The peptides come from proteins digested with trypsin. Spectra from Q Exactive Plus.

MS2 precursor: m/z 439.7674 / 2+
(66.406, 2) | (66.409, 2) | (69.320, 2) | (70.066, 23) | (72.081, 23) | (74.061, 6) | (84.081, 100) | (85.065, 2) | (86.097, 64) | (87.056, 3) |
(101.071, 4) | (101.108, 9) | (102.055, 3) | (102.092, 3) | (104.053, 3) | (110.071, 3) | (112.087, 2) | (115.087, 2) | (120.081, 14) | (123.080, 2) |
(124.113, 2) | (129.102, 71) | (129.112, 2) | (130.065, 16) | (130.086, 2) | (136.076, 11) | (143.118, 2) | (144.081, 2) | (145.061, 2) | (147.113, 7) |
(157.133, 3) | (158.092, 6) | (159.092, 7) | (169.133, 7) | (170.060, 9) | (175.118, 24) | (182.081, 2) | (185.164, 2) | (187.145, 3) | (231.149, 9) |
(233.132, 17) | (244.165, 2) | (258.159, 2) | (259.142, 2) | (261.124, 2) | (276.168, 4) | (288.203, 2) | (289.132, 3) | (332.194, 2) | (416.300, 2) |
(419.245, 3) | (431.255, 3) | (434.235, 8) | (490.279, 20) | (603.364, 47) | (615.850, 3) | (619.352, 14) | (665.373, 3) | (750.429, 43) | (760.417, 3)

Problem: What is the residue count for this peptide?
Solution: Residue count: 7.

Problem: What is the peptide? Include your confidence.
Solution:
1) KFLALMR | almost certain, 99%

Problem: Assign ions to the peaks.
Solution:
ion	m/z
immonium K-NH3	84.081
immonium L/I	86.097
a1	101.108
immonium M	104.053
immonium R-NH3	112.087
immonium F	120.081
immonium R	129.112
y1-NH3	158.092
y1	175.118
b2-H2O	258.159
b2-NH3	259.142
b2	276.168
y2-NH3	289.132
int(FLA)	332.194
y3	419.245
p-NH3^2+	431.255
y4	490.279
y5	603.364
y6	750.429

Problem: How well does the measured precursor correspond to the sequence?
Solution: Using the theoretical m/z of 439.7677, one obtains an error of -0.6 ppm.

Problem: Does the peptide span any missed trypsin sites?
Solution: 1, on the C-terminal side of K1.

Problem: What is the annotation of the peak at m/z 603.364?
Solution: m/z 603.364 is identified as y5, representing the last 5 residues (LALMR), charge 1+.